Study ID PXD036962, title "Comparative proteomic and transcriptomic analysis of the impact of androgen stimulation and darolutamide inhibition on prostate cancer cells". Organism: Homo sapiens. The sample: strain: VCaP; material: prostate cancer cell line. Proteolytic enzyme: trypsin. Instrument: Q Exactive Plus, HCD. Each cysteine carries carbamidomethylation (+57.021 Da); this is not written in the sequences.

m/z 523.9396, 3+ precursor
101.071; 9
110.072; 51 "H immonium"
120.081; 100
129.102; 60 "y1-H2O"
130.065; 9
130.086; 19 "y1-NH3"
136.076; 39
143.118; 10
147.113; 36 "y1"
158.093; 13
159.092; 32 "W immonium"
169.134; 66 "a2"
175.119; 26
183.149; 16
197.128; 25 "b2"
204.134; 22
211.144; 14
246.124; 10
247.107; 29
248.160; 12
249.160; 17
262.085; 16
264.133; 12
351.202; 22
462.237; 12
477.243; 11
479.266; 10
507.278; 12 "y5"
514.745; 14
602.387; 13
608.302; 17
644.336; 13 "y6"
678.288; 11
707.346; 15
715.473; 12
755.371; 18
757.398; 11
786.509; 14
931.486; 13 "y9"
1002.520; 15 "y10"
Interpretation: PVNAWASSLHSVSSK, 90%
Mods: none
Elemental formula: C69H108N20O22
Cleavages seen: 6 of 14
From protein: Inhibitor of Bruton tyrosine kinase (IBTK, Q9P2D0)
Protein positions: 1188-1202
Taxon: Homo sapiens
Observed mass: 1568.797 Da
Order not shown by the fragments: P1-V2, N3-W5, S7-L9, S11-S14